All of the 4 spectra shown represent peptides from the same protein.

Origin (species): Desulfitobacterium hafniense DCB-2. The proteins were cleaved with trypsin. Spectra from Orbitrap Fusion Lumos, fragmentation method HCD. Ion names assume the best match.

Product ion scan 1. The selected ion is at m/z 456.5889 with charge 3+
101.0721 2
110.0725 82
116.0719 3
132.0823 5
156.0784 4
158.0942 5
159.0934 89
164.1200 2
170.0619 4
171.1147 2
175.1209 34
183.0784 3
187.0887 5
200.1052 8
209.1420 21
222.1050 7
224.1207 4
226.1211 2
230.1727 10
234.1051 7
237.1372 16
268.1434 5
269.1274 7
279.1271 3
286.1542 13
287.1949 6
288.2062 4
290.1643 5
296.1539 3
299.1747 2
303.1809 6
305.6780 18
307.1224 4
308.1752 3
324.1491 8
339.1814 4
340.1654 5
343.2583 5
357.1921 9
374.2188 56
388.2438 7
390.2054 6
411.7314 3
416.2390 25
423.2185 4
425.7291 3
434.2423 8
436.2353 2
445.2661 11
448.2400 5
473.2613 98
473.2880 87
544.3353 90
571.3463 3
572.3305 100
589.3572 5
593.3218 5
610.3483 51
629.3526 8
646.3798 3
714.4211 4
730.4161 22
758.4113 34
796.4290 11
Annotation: [(101.0721, "imm(Q)"), (110.0725, "imm(H)"), (158.0942, "y1-NH3"), (159.0934, "imm(W)"), (171.1147, "internal-VA"), (175.1209, "y1"), (200.1052, "internal-AQ"), (209.1420, "internal-HV-CO"), (230.1727, "cleaved tag"), (237.1372, "internal-HV"), (286.1542, "y2-NH3"), (287.1949, "b1"), (296.1539, "internal-WH-CO"), (299.1747, "internal-VAQ"), (303.1809, "y2"), (305.6780, "y5^2"), (308.1752, "internal-HVA"), (324.1491, "internal-WH"), (357.1921, "y3-NH3"), (374.2188, "y3"), (388.2438, "a2"), (390.2054, "y6-NH3^2"), (416.2390, "b2"), (423.2185, "internal-VWH"), (436.2353, "internal-HVAQ"), (445.2661, "a3"), (448.2400, "b6^2"), (473.2613, "b3"), (473.2880, "y4"), (544.3353, "a4"), (572.3305, "b4"), (593.3218, "y5-NH3"), (610.3483, "y5"), (730.4161, "a5"), (758.4113, "b5"), (796.4290, "y6")]
Rank 1: [TMT6plex]-GEGVWHVAQR - 0.99

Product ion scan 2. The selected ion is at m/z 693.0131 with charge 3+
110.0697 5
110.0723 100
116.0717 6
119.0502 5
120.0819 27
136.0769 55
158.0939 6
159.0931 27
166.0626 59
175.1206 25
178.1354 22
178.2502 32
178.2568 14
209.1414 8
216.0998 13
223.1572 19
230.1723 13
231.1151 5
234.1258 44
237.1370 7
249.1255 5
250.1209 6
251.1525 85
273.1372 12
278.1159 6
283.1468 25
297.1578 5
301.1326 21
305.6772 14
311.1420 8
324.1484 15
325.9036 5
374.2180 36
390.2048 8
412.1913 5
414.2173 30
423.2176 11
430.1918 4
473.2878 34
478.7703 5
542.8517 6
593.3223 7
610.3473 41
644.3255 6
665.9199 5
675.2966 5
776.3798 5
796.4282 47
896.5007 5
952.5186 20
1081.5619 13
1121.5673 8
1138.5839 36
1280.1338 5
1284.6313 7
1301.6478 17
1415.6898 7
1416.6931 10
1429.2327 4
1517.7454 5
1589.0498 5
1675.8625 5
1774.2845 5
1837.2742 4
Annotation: [(110.0723, "imm(H)"), (120.0819, "imm(F)"), (136.0769, "imm(Y)"), (158.0939, "y1-NH3"), (159.0931, "imm(W)"), (175.1206, "y1"), (209.1414, "internal-HV-CO"), (216.0998, "internal-TN"), (223.1572, "a2"), (231.1151, "internal-FT-H2O"), (237.1370, "internal-HV"), (249.1255, "internal-FT"), (250.1209, "internal-NY-CO"), (251.1525, "b2"), (273.1372, "internal-HY-CO"), (278.1159, "internal-NY"), (283.1468, "internal-YF-CO"), (301.1326, "internal-HY"), (305.6772, "y5^2"), (311.1420, "internal-YF"), (324.1484, "internal-WH"), (374.2180, "y3"), (390.2048, "y6-NH3^2"), (412.1913, "internal-YFT"), (414.2173, "b3"), (423.2176, "internal-VWH"), (473.2878, "y4"), (593.3223, "y5-NH3"), (610.3473, "y5"), (644.3255, "b5-H2O"), (776.3798, "b6"), (796.4282, "y6"), (952.5186, "y8"), (1081.5619, "y9"), (1121.5673, "y10-NH3"), (1138.5839, "y10"), (1284.6313, "y11-NH3"), (1301.6478, "y11"), (1415.6898, "y12"), (1416.6931, "y12 isotope")]
Rank 1: IHYFTNYGEGVWHVAQR - 0.99

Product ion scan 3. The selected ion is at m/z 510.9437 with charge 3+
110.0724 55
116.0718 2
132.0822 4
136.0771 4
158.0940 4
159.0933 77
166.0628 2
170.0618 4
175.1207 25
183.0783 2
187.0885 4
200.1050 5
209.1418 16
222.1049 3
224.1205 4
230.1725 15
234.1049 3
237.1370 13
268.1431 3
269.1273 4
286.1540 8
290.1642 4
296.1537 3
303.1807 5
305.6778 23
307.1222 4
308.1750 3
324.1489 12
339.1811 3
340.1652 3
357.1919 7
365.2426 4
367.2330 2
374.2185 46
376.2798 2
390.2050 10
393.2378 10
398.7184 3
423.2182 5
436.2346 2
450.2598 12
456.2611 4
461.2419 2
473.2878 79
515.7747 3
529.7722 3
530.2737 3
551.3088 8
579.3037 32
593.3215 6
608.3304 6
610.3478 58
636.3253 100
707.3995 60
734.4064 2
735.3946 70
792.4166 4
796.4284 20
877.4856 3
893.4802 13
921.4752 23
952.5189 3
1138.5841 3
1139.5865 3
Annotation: [(110.0724, "imm(H)"), (136.0771, "imm(Y)"), (158.0940, "y1-NH3"), (159.0933, "imm(W)"), (175.1207, "y1"), (200.1050, "internal-AQ"), (209.1418, "internal-HV-CO"), (230.1725, "cleaved tag"), (237.1370, "internal-HV"), (286.1540, "y2-NH3"), (296.1537, "internal-WH-CO"), (303.1807, "y2"), (305.6778, "y5^2"), (308.1750, "internal-HVA"), (324.1489, "internal-WH"), (357.1919, "y3-NH3"), (365.2426, "a1"), (374.2185, "y3"), (390.2050, "y6-NH3^2"), (393.2378, "b1"), (398.7184, "y6^2"), (423.2182, "internal-VWH"), (436.2346, "internal-HVAQ"), (450.2598, "b2"), (456.2611, "y4-NH3"), (473.2878, "y4"), (529.7722, "b7^2"), (530.2737, "b7^2 isotope"), (551.3088, "a3"), (579.3037, "b3"), (593.3215, "y5-NH3"), (608.3304, "a4"), (610.3478, "y5"), (636.3253, "b4"), (707.3995, "a5"), (735.3946, "b5"), (796.4284, "y6"), (893.4802, "a6"), (921.4752, "b6"), (952.5189, "y8"), (1138.5841, "y10"), (1139.5865, "b8-H2O")]
Rank 1: [TMT6plex]-YGEGVWHVAQR - 0.99

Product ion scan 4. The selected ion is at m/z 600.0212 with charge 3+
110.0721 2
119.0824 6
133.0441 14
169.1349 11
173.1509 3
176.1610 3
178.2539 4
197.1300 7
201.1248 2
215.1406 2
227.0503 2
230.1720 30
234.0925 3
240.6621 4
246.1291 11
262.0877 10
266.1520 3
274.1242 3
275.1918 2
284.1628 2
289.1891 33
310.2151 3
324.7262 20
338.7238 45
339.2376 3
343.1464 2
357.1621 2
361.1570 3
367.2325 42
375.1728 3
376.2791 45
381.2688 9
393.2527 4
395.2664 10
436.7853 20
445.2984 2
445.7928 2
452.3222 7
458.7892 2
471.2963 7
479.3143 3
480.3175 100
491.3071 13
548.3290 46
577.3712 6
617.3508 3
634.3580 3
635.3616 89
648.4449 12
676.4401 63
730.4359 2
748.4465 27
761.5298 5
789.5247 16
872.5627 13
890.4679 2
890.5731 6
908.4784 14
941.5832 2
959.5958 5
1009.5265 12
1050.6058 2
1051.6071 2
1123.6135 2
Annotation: [(110.0721, "imm(H)"), (133.0441, "imm(C(cam))"), (169.1349, "internal-PV-CO"), (197.1300, "internal-PV"), (201.1248, "internal-LS"), (215.1406, "internal-IT"), (230.1720, "cleaved tag"), (234.0925, "internal-TC[Carbamidomethyl]-CO"), (240.6621, "b2^2"), (246.1291, "internal-C[Carbamidomethyl]L-CO"), (262.0877, "internal-TC[Carbamidomethyl]"), (266.1520, "y3-NH3^2"), (274.1242, "internal-C[Carbamidomethyl]L"), (289.1891, "b3^2"), (310.2151, "internal-LPV"), (338.7238, "b4^2"), (339.2376, "a1"), (343.1464, "internal-C[Carbamidomethyl]LS-H2O"), (357.1621, "internal-ITC[Carbamidomethyl]-H2O"), (361.1570, "internal-C[Carbamidomethyl]LS"), (367.2325, "b1"), (375.1728, "internal-ITC[Carbamidomethyl]"), (376.2791, "y1"), (395.2664, "b5^2"), (436.7853, "b6-H2O^2"), (445.7928, "b6^2"), (452.3222, "a2"), (480.3175, "b2"), (491.3071, "y2"), (548.3290, "y3"), (577.3712, "b3"), (617.3508, "y4-H2O"), (635.3616, "y4"), (648.4449, "a4"), (676.4401, "b4"), (730.4359, "y5-H2O"), (748.4465, "y5"), (761.5298, "a5"), (789.5247, "b5"), (872.5627, "b6-H2O"), (890.4679, "y6-H2O"), (890.5731, "b6"), (908.4784, "y6"), (1009.5265, "y7"), (1050.6058, "b7"), (1051.6071, "b7 isotope")]
Rank 1: [TMT6plex]-HLPVITC[Carbamidomethyl]LSGDK[TMT6plex] - 0.99

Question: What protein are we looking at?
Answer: CO-methylating acetyl-CoA synthase (Dhaf_2797, B8FXA2).

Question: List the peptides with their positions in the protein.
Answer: HLPVITCLSGDK (61-72), IHYFTNYGEGVWHVAQR (404-420), YGEGVWHVAQR (410-420), GEGVWHVAQR (411-420).

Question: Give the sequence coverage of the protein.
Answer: Coverage: 29 of 726 residues, 4%.